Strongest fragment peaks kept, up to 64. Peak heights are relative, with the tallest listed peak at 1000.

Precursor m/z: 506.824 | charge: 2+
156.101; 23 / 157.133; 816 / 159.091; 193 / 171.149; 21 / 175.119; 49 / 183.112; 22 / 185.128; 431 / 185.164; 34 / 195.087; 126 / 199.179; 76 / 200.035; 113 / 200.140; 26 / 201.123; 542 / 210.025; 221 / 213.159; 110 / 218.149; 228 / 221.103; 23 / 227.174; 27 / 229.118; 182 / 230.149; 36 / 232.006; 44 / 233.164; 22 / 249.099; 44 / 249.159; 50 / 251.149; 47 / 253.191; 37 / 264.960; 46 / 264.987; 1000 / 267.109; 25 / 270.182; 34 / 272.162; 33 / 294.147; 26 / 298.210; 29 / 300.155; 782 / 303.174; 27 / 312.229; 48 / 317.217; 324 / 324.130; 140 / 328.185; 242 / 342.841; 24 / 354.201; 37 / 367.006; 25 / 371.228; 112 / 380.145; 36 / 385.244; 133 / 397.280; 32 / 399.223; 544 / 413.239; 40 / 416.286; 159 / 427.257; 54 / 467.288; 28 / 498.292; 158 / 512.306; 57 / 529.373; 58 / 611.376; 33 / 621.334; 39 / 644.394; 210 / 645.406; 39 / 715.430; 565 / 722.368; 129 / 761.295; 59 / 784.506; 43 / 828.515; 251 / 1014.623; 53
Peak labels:
- 218.149: y2
- 317.217: y3
- 416.286: y4
- 529.373: y5
- 644.394: y6
- 715.430: y7
- 828.515: y8
- 185.128: b2
- 298.210: b3
- 200.140: y2-H2O
- 201.123: y2-NH3
- 157.133: a2
- 270.182: internal-VVA
- 300.155: internal-IAD
- 312.229: internal-LVV
- 328.185: internal-DLV
- 399.223: internal-ADLV
- 413.239: internal-LIAD
- 427.257: internal-DLVV
Best candidate: ALIADLVVAK [low] or ALIADIVVAK [low]
The I/L forms fit the peaks equally well.

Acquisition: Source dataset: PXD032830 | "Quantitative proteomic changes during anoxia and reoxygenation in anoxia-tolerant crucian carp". Sample conditions: organism: Carassius carassius. The sample was digested using trypsin. MS/MS acquired on Q Exactive.